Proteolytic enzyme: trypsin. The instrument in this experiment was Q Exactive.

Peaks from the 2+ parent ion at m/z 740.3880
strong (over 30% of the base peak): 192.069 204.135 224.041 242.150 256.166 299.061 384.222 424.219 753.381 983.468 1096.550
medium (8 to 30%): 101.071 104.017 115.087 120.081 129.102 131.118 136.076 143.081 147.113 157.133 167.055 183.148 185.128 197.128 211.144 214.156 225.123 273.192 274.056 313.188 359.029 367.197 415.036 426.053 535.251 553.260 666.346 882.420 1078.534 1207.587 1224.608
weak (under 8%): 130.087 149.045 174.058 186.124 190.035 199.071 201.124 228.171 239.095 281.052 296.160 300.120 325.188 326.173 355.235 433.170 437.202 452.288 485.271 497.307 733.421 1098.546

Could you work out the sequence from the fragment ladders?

The precursor, m/z 740.3880 with charge state 2+, has neutral mass 1478.761 Da.

y series, read from the C-terminus, beginning at water plus a proton (19.018):
y1 147.113: +128.095 = K
y2 204.135: +57.022 = G
y3 367.197: +163.062 = Y
y4 424.219: +57.022 = G
y5 553.260: +129.041 = E
y6 666.346: +113.086 = L/I
y7 753.381: +87.035 = S
y8 882.420: +129.039 = E
y9 983.468: +101.048 = T
y10 1096.550: +113.082 = L/I
y11 1224.608: +128.058 = Q
Whole peptide (MH+) minus the last y ion: 255.16 = perhaps R + V (order unknown)

Take a proton (1.007) as the start and read the b series from the N-terminus:
b2 143.081: +142.074 = a gap consistent with A + A
b3 256.166: +113.085 = L/I
b4 384.222: +128.056 = Q
b5 497.307: +113.085 = L/I

So far the sequence reads [142.074 Da]LQLTESLEGYGK, with masses in place of the unread parts. Any L could be I.

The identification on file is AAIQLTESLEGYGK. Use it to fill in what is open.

142.074 = AA (calculated 142.074)
Peptide mass: 1478.762 Da (calculated).

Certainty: almost certain, 99%
What each peak is:
ion	m/z
y9	983.468
int IQ	242.150
y4	424.219
y10	1096.550
b3	256.166
y2	204.135
b4	384.222
y7	753.381
y8	882.420
y3	367.197
y11-NH3	1207.587
y11	1224.608
y5	553.260
y1-H2O	129.102
imm(Q)	101.071
int IQ-CO	214.156
imm(Y)	136.076
b2	143.081
y1	147.113
int AIQ	313.188
y6	666.346
a2	115.087
y10-H2O	1078.534
int AI-CO	157.133
int AI	185.128
y5-H2O	535.251
y1-NH3	130.087
y2-H2O	186.124
b5	497.307
int SL	201.124
int IQL	355.235
a3	228.171